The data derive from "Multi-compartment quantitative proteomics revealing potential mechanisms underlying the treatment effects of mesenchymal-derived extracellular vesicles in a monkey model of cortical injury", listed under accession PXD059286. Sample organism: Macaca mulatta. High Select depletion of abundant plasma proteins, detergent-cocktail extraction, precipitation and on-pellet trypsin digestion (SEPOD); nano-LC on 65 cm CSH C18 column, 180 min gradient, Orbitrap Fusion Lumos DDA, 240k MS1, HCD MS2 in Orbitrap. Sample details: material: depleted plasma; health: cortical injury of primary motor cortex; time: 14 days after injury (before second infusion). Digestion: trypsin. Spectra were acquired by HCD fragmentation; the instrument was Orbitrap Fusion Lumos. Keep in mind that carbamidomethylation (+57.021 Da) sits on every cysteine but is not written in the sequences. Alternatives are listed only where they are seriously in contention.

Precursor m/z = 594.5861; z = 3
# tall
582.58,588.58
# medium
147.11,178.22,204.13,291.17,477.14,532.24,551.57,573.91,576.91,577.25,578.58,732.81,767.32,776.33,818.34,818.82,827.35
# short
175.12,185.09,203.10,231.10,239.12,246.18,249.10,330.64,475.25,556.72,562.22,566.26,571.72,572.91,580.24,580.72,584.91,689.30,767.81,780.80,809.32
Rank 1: ETSSHHSGVAEFPSSGK and a calcium ion in place of two protons (+37.947 Da), position not fixed by the fragments (0.90)
Measured neutral mass: 1780.736 Da
Annotation:
147.11 → y1
185.09 → int PS
203.10 → a2
204.13 → y2
231.10 → b2
291.17 → y3
475.25 → y5
551.57 → y16^3+
571.72 → b11-H2O^2+
580.72 → b11^2+
588.58 → precursor-H2O^3+
689.30 → y13^2+
732.81 → y14^2+
767.32 → y15-H2O^2+
767.81 → y15-NH3^2+
776.33 → y15^2+
780.80 → b15-H2O^2+
809.32 → b16-H2O^2+